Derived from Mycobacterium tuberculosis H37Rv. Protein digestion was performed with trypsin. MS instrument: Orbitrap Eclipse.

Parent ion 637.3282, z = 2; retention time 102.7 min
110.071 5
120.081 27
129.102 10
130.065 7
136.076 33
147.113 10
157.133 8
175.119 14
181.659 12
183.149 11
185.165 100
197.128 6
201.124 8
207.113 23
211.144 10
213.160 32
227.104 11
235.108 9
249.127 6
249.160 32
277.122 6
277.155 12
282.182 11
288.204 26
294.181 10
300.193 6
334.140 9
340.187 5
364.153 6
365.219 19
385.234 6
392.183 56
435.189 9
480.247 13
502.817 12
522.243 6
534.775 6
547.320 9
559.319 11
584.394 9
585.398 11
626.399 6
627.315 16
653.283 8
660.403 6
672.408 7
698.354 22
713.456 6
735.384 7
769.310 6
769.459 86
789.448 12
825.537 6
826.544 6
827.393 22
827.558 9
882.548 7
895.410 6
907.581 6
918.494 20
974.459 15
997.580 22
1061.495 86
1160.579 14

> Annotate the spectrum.
185.165 → a2
1061.495 → y9
213.160 → b2
120.081 → immonium F
207.113 → internal-SF-CO
827.393 → y7
698.354 → y6
365.219 → y3
627.315 → y5
974.459 → y8
480.247 → y4
277.155 → y2-NH3
282.182 → b3-H2O
294.181 → y2
129.102 → y1-H2O
147.113 → y1
334.140 → internal-AFD
435.189 → internal-SFEA
235.108 → internal-SF
300.193 → b3
364.153 → internal-SFE
522.243 → y9-H2O(2+)

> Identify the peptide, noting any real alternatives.
IVSFEAFDAFK
Probability: 99%
Likely interfering peptide: LYDLPIVGDIR, 2+, precursor 637.36. Ions: y1 175.119, y2 288.204, b3 392.183, y5 559.319, y6 672.408, y7 769.459, y8 882.548